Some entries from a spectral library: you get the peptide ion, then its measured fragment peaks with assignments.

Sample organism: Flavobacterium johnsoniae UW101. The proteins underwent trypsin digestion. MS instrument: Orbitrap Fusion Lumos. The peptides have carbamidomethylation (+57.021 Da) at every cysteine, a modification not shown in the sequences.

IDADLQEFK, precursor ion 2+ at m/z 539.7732
106.523	4.76
109.036	6.32
110.024	5.57
118.781	5.12
120.080	12.42 F immonium
120.575	5.82
124.418	5.64
129.102	18.63 y1-H2O
130.086	11.47 y1-NH3
145.636	5.68
164.697	6.06
169.754	7.58
171.684	7.60
173.128	23.07
178.128	6.79
183.112	24.44
201.123	41.63 a2
207.111	8.86
229.118	50.78 b2
244.094	8.04
261.155	9.59
274.211	6.81
277.117	7.43 internal EF
289.138	7.97
292.563	7.28
294.180	22.39 y2
302.097	7.97 internal DAD
373.208	16.00
405.212	16.61 y3-H2O
415.182	10.68 b4
423.222	9.56 y3
452.594	7.84
498.212	9.84
552.282	10.82
664.365	34.86 y5
779.392	13.68 y6
850.427	63.62 y7
947.449	12.52 y8-H2O
965.454	100.00 y8
Probability correct: 99%

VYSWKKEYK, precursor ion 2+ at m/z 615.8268
129.102	78.61 y1-H2O
130.086	13.55 y1-NH3
136.075	88.18 Y immonium
143.117	13.48
147.112	34.28 y1
159.091	12.77 W immonium
171.112	12.51
185.164	10.45
235.143	100.00 a2
244.165	17.48
246.123	10.72 internal SW-CO
251.102	10.33 internal YS
258.159	13.83
263.138	32.20 b2
274.119	11.49 internal SW
310.175	45.63 y2
315.180	11.79 internal WK
350.171	13.40 b3
442.216	23.97
474.215	29.61
484.764	37.48 y7²⁺
549.301	15.89 y4-H2O
557.288	23.86 y8-H2O²⁺
566.295	25.10 y8²⁺
567.311	26.76 y4
606.827	10.49 precursor-H2O²⁺
608.279	11.71
659.347	24.66
695.406	26.46 y5
746.362	15.32
810.366	16.67
822.411	22.66
881.485	26.90 y6
910.886	9.63
921.482	16.30 b7
947.424	20.52
950.509	11.13 y7-H2O
968.516	97.56 y7
985.471	16.74
1131.578	29.71 y8
Probability correct: 99%

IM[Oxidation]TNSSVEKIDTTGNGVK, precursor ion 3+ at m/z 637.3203
169.133	10.13
180.101	100.00
197.128	8.62 b2-CH4SO
216.097	10.97 internal TN
240.134	18.93
244.100	6.88
261.126	39.82 b2
303.202	7.71 y3
362.173	6.65 b3
372.151	6.60
474.266	11.34 y5
516.787	7.75 y10²⁺
575.313	13.89 y6
581.308	7.68 y11²⁺
593.956	6.89
616.323	8.70
674.357	10.41 y13²⁺
676.360	35.91 y7
698.355	6.46
717.874	17.54 y14²⁺
766.383	6.70 y15-NH3²⁺
774.894	24.21 y15²⁺
791.387	77.10 y8
816.414	10.53 y16-H2O²⁺
816.911	19.37 y16-NH3²⁺
825.418	75.59 y16²⁺
843.953	9.56
859.445	7.66
866.936	23.57 y17-CH4SO²⁺
886.460	7.31 y9-H2O
889.930	9.81 y17-H2O²⁺
890.431	12.34 y17-H2O²⁺ M+1
898.936	29.39 y17²⁺
904.471	66.06 y9
974.473	7.24
1032.564	29.96 y10
1161.604	36.72 y11
1260.672	12.27 y12
1347.703	11.08 y13
1434.734	8.17 y14
Probability correct: 99%